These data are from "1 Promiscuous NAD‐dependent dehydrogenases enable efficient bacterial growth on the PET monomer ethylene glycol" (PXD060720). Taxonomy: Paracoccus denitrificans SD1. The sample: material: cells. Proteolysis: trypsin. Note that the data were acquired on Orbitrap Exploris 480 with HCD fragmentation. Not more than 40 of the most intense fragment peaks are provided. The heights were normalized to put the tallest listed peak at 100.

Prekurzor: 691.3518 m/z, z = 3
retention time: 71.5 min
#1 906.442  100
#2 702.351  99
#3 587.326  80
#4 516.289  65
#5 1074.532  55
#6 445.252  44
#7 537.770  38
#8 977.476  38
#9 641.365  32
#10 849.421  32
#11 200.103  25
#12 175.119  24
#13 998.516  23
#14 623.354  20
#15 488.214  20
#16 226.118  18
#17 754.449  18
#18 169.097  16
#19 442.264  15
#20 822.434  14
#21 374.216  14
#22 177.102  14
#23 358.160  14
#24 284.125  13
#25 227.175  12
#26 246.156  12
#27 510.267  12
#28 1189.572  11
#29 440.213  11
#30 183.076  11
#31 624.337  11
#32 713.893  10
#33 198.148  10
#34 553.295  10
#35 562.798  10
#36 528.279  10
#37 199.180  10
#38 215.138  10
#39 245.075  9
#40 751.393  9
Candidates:
- AQGGTLLIEDPAGFDAAAQAR [0.99]
PTMs: none; Elemental formula: C89H142N26O31; Monoisotopic mass: 2071.0334 Da; Precursor mass error: +0.1 ppm; Matched intensity: 88%; Cleavages seen: 15 of 20; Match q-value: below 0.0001; From protein: DNA-binding transcriptional regulator NtrC (Pden_4129, A1B9J9); Protein positions: 218-238; Order not fixed by the main ion series: A1-Q2, G3-L6, E9-D10
Peak labels:
int(PA)	169.10
y(1)	175.12
b(2)-NH3	183.08
int(LL-CO)	199.18
b(2)	200.10
int(TL)	215.14
int(PAG)	226.12
int(LL)	227.18
int(ED)	245.08
y(2)	246.16
int(DPA)	284.13
int(IED)	358.16
y(3)	374.22
y(4)	445.25
int(PAGFD)	488.21
b(6)-H2O	510.27
y(5)	516.29
b(6)	528.28
y(11)++	537.77
y(6)	587.33
b(7)-H2O	623.35
b(7)-NH3	624.34
b(7)	641.37
y(7)	702.35
b(8)	754.45
y(8)	849.42
y(9)	906.44
y(10)	977.48
b(10)	998.52
y(11)	1074.53